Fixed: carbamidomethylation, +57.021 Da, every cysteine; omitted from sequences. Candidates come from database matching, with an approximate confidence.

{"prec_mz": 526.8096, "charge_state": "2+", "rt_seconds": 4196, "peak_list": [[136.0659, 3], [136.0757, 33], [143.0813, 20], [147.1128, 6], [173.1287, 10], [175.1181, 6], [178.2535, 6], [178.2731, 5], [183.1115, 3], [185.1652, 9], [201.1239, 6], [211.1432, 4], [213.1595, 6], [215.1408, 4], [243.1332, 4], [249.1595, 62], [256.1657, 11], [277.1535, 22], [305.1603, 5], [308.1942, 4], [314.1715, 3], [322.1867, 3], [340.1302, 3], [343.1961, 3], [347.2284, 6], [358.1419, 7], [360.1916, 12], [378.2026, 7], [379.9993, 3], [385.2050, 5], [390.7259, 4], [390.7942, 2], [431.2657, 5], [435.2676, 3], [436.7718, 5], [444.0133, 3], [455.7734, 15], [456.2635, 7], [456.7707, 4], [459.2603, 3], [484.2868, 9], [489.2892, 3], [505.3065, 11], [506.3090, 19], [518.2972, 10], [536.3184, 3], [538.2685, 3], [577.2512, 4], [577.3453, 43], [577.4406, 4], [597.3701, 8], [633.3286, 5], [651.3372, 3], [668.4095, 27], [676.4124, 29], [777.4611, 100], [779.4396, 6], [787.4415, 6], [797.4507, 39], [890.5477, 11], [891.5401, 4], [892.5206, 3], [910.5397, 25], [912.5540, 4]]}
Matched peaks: 147.1128 y1 +K; 347.2284 y3 +SI; 484.2868 y4 +H; 597.3701 y5 +L; 668.4095 y6 +A; 797.4507 y7 +E; 910.5397 y8 +L; 455.7734 y8^2; 143.0813 b1 +[Carbamyl]-V; 256.1657 b2 +L; 385.2050 b3 +E; 779.4396 y7-18; 892.5206 y8-18; 518.2972 precursor-17^2; 314.1715 internal LEA; 322.1867 internal ALH
Possible peptides:
* [Carbamyl]-VLEALHSIK - favoured, 80%
* other - outside chance, 20%
Measured neutral mass: 1051.605 Da

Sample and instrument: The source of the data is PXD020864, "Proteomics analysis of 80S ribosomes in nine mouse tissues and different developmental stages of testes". The sample was prepared from Mus musculus. The study profiles the protein composition of 80S monosomes purified from nine adult mouse tissues to look for tissue-specific ribosome heterogeneity. It also profiles testes at 1, 2, 3 and 4 weeks after birth to follow ribosome composition during testis development. The sample: material: brain; time: adult; extract: 80S ribosome (monosome) proteins. The protein sample was treated with trypsin for digestion. Spectra were recorded on Orbitrap Fusion Lumos using HCD fragmentation.